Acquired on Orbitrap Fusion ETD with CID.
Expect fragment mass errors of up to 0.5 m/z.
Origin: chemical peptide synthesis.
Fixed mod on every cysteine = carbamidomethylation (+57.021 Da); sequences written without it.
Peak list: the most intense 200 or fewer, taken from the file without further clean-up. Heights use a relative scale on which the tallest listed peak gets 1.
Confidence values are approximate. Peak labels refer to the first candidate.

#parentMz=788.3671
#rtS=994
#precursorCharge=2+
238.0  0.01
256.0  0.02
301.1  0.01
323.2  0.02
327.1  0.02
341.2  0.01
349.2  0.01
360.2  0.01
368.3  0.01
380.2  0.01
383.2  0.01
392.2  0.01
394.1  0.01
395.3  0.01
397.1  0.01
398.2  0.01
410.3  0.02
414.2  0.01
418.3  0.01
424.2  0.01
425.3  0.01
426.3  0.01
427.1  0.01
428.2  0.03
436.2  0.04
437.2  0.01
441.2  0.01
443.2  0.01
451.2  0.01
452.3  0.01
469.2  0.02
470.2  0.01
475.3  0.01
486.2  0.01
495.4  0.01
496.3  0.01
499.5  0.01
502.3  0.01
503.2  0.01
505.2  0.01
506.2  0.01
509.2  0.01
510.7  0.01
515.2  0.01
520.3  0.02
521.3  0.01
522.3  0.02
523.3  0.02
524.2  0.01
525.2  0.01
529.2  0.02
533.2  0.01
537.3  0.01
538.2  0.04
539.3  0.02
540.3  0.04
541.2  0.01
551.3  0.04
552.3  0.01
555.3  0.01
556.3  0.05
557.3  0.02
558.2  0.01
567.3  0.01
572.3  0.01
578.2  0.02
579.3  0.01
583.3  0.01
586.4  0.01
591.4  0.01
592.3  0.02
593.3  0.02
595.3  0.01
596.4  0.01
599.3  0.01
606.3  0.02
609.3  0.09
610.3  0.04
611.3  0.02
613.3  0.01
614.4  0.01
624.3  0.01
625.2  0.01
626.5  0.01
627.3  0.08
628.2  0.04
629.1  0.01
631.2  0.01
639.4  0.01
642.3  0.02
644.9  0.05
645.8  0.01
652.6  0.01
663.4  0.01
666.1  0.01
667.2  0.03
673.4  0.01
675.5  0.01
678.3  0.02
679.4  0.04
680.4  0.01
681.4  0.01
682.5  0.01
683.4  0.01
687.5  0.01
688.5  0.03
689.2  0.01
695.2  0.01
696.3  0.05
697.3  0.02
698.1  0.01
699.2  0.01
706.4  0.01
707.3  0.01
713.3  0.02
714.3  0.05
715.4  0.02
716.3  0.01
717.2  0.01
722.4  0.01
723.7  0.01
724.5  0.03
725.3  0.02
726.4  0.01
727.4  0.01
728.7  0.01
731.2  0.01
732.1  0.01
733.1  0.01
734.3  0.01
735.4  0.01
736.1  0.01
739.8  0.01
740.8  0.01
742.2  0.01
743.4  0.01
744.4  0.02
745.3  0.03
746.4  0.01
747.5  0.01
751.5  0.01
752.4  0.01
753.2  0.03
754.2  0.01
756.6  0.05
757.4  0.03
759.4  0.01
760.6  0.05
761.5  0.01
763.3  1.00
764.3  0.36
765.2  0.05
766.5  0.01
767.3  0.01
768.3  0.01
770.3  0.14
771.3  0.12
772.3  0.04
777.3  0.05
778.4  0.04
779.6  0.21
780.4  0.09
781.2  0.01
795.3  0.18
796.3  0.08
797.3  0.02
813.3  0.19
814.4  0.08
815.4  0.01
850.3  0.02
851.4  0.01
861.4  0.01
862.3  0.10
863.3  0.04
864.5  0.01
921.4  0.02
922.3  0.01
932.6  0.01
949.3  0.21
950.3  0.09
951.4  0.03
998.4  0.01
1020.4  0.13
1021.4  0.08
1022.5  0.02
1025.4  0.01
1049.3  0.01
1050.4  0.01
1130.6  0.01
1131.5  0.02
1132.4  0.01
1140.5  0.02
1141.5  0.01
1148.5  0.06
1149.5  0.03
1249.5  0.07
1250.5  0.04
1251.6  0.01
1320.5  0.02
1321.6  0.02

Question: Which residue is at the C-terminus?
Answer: R, that is, arginine.

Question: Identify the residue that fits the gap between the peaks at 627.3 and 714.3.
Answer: The difference is 87.0, which corresponds to serine (S), residue mass 87.0.

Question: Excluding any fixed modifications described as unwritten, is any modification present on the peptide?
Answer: Negative.

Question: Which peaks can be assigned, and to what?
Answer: 763.3 y7, 764.3 y7+i, 779.6 prec-H2O^2, 949.3 y9, 813.3 b9, 795.3 b9-H2O, 1020.4 y10, 862.3 y8, 950.3 y9+i, 609.3 b7-H2O, 1021.4 y10+i, 814.4 b9+i, 627.3 b7, 1249.5 y12, 1148.5 y11, 714.3 b8, 556.3 b6, 863.3 y8+i, 1250.5 y12+i, 551.3 y5, 436.2 y4, 538.2 b6-H2O, 428.2 b5, 1149.5 y11+i, 410.3 b5-H2O, 1131.5 y11-NH3, 715.4 b8+i, 327.1 b4, 1320.5 y13, 1321.6 y13+i, 539.3 b6-H2O+i, 557.3 b6+i, 1132.4 y11-NH3+i, 437.2 y4+i, 552.3 y5+i

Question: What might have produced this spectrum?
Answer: SPAATQASVPDDSSSR (near certain)

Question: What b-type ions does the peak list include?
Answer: b4, b5, b6, b7, b8 and b9.

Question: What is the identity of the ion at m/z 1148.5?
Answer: The peak at m/z 1148.5 is the ion y11, which here means the last 11 residues (QASVPDDSSSR), charge 1+.